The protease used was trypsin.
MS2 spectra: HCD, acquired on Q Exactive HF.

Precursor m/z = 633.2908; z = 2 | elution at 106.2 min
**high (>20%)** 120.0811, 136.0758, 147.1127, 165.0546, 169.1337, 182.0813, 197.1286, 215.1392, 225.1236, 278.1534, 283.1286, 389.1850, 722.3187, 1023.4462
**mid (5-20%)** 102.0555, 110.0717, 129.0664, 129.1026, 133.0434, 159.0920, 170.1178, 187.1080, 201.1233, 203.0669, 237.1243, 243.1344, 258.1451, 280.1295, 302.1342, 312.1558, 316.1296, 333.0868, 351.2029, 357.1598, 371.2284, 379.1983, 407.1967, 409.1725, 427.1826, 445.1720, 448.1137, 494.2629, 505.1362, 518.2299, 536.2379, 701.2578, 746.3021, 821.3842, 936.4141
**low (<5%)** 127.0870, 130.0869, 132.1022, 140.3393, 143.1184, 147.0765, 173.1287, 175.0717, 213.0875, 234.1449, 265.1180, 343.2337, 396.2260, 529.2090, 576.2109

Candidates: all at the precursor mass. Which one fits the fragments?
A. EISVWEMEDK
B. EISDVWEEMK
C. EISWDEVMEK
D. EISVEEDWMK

Best fit: B

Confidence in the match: high
Fragment assignments: 147.11 -> y1, 278.15 -> y2, 407.20 -> y3, 536.24 -> y4, 722.32 -> y5, 821.38 -> y6, 936.41 -> y7, 1023.45 -> y8, 243.13 -> b2, 129.10 -> y1-H2O, 130.09 -> y1-NH3, 389.19 -> y3-H2O, 518.23 -> y4-H2O, 225.12 -> b2-H2O, 312.16 -> b3-H2O, 427.18 -> b4-H2O, 102.06 -> a1, 215.14 -> a2, 302.13 -> int(SDV), 445.17 -> int(WEE), 576.21 -> int(WEEM), 159.09 -> imm W